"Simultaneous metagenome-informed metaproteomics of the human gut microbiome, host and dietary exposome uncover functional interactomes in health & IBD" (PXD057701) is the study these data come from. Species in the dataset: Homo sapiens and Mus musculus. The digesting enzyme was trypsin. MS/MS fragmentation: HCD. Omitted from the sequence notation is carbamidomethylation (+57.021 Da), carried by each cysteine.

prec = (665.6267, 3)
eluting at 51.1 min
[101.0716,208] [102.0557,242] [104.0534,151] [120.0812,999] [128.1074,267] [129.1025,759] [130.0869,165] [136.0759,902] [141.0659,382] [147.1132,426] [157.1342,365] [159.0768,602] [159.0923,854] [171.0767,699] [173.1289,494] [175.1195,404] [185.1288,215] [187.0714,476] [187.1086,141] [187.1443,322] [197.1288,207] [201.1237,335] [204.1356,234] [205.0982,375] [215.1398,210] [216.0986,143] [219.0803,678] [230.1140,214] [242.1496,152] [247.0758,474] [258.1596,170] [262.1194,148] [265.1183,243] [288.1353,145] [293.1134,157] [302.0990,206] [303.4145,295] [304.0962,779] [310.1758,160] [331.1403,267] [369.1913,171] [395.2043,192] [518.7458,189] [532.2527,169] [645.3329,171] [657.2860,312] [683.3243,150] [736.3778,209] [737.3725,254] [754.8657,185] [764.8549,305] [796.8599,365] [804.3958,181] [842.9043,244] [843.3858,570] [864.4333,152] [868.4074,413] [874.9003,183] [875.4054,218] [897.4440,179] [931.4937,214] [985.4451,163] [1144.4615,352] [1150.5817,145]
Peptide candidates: {"DMGVYTLDM(+15.99)TDENYRR": "90%"}
Modifications: oxidation on M9 | Elemental formula: C82H127N23O31S2 | Theoretical neutral mass: 1993.8510 Da | Mass error: +3.7 ppm | Bonds covered: 5 of 15 | Source protein: Cell adhesion molecule CEACAM1 (Ceacam1, P31809) | Location: 116-131 | Residues the ladder does not order: D1-M2, Y5-D11, E12-R15
Interpreted peaks: 136.0759 = Y immonium | 304.0962 = b3 | 219.0803 = a2 | 247.0758 = b2 | 175.1195 = y1 | 796.8599 = y12++ | 764.8549 = y12-CH4SO++ | 737.3725 = y5 | 842.9043 = y14-CH4SO++ | 102.0557 = E immonium | 875.4054 = y14++ iso1 | 874.9003 = y14++ | 369.1913 = y5++ | 104.0534 = M immonium